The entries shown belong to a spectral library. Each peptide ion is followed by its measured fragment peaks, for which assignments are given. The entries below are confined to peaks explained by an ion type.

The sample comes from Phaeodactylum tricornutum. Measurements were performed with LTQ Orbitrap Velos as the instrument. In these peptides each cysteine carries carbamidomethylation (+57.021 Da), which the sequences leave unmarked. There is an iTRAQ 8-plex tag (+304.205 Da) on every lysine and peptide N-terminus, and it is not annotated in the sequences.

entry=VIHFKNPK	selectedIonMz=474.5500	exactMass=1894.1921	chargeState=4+
m/z (Th),rel_int,Annotation
110.071,770,H immonium
274.688,207,y2(2+)
305.215,114,tag ion
327.714,886,b3(2+)
401.249,147,b4(2+)
404.278,532,b1
411.934,355,b5(3+)
449.948,721,b6(3+)
451.316,278,y1
460.284,138,y6(3+)
470.049,118,prec-H2O(4+)
470.297,350,prec-NH3(4+)
470.548,271,prec-NH3(4+) isotope
517.362,999,b2
547.858,430,y4(2+)
548.367,904,y2
621.393,530,y5(2+)
654.422,207,b3
662.411,194,y3
674.420,124,b6(2+)
689.922,165,y6(2+)
694.417,77,int. FKN
Assignment confidence: almost certain, 99%

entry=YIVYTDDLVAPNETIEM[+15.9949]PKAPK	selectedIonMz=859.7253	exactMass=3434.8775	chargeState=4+
m/z (Th),rel_int,Annotation
136.076,110,Y immonium
212.103,149,int. PN
332.109,152,int. TDD
341.146,144,int. PNE
451.317,87,y1
468.274,232,b1
495.171,244,int. YTDD
548.369,332,y2
574.881,340,y5(2+)
581.358,326,b2
619.404,114,y3
648.398,120,y6(2+)
660.373,232,y12(3+)
680.426,541,b3
712.920,122,y7(2+)
769.469,149,y8(2+)
819.989,81,y9(2+)
843.488,323,b4
941.523,85,y11(2+)
958.056,384,y12-CH4SO(2+)
990.055,681,y12(2+)
993.583,85,y13-CH4SO(2+)
1025.578,199,y13(2+)
1059.566,125,b6
1075.102,88,y14(2+)
1148.754,208,y5
1174.591,999,b7
1287.677,579,b8
1386.750,213,b9
1457.779,148,b10
Assignment confidence: almost certain, 99%

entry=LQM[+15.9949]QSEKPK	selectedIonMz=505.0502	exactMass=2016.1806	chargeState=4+
m/z (Th),rel_int,Annotation
101.071,176,Q immonium
274.687,279,y2(2+)
276.101,142,int. QM[+15.9949]
305.215,142,tag ion
418.293,757,b1
451.315,231,y1
490.835,206,y3(2+)
546.352,659,b2
548.367,999,y2
555.356,159,y4(2+)
598.873,475,y5(2+)
649.380,92,int. SEK
654.390,208,y6-NH3(2+)
662.903,102,y6(2+)
693.387,149,b3
Assignment confidence: almost certain, 99%

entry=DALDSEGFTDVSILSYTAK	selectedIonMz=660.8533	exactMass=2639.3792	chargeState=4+
m/z (Th),rel_int,Annotation
102.055,237,E immonium
136.076,942,Y immonium
201.123,178,int. SI
217.081,211,int. SE
229.118,179,int. LD
420.238,407,b1
451.317,999,y1
491.274,698,b2
522.352,906,y2
604.359,545,b3
623.402,963,y3
719.386,908,b4
786.464,411,y4
788.411,306,b5-H2O
806.417,453,b5
873.496,649,y5
935.465,341,b6
986.579,418,y6
992.483,644,b7
1139.547,231,b8
1168.677,172,y8-H2O
Assignment confidence: almost certain, 99%

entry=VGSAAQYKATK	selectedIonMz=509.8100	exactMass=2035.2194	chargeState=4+
m/z (Th),rel_int,Annotation
101.071,145,Q immonium
136.076,737,Y immonium
200.103,153,int. AQ
305.214,423,tag ion
404.281,307,b1
451.317,631,y1
461.302,378,b2
528.354,904,y4(2+)
530.323,268,b3-H2O
548.334,406,b3
552.365,563,y2
600.882,225,y5-H2O(2+)
609.887,988,y5(2+)
619.371,999,b4
623.402,747,y3
665.401,322,y6-NH3(2+)
673.916,384,y6(2+)
690.408,600,b5
709.433,156,y7(2+)
818.468,689,b6
Assignment confidence: almost certain, 99%